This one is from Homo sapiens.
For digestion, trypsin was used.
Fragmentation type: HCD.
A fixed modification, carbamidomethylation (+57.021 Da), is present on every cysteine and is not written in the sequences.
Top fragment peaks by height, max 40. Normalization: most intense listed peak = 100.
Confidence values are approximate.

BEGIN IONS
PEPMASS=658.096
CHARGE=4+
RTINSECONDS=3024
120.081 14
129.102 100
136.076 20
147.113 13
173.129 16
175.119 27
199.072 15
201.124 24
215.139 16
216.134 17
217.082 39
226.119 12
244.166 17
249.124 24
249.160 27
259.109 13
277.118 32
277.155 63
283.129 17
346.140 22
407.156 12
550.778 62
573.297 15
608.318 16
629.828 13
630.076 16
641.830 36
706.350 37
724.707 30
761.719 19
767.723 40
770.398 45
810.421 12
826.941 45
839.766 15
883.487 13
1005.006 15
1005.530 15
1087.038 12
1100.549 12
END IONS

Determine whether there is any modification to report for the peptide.
No modification to report.

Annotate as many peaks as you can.
175.12 [y1], 573.30 [y9++], 641.83 [y10++], 706.35 [y11++], 770.40 [y12++], 826.94 [y13++], 883.49 [y14++], 724.71 [y17+++], 767.72 [y18+++], 810.42 [y19+++], 629.83 [y20++++], 201.12 [b2], 173.13 [a2], 407.16 [internal-YDQ], 136.08 [imm(Y)], 630.08 [y20++++ M+1]

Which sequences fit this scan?
LSKEYDQLLKEHSELQDRLER, 99%